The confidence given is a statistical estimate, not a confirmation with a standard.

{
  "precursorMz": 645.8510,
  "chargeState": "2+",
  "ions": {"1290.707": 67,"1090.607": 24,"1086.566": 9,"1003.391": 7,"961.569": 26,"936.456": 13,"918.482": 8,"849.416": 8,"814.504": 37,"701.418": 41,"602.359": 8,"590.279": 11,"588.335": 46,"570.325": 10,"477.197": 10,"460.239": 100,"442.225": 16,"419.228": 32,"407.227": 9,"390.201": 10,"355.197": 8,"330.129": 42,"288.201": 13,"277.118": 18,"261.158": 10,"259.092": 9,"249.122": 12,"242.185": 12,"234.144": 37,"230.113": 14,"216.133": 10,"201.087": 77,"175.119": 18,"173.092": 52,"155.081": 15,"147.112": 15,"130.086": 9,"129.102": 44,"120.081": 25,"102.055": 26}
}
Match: AEEFLIKPESK
Confidence: near certain, 99%
Other contenders: none found
Error: +0.6 ppm
Explained intensity: 78%
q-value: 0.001
Protein's organism: Homo sapiens
Measured neutral mass: 1289.687 Da
Labelled peaks: {"imm E": 102.055, "imm F": 120.081, "y1-H2O": 129.102, "y1-NH3": 130.086, "y1": 147.112, "a2": 173.092, "b2": 201.087, "y2-H2O": 216.133, "y2": 234.144, "internal IK": 242.185, "internal EF-CO": 249.122, "internal EE": 259.092, "internal FL": 261.158, "internal EF": 277.118, "b3": 330.129, "internal KPE": 355.197, "internal EFL": 390.201, "b7-H2O²⁺": 407.227, "y4-H2O": 442.225, "y4": 460.239, "b4": 477.197, "y5-H2O": 570.325, "y5": 588.335, "b5": 590.279, "y6": 701.418, "y7": 814.504, "y8": 961.569, "y9": 1090.607}

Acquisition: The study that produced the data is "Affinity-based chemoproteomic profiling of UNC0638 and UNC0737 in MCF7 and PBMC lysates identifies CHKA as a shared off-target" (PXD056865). Material from Homo sapiens was analysed. Affinity-based chemoproteomics was used to find protein targets of the G9a/GLP inhibitor UNC0638 and its inactive control UNC0737. A biotinylated UNC0638 analogue on streptavidin beads enriched binders from MCF7 or PBMC lysates pre-incubated with DMSO, UNC0638 or UNC0737 as competitors. Protein digestion was performed with trypsin. Spectra from Q Exactive. Fragment m/z values are singly charged equivalents where a charge could be assigned, and as recorded otherwise.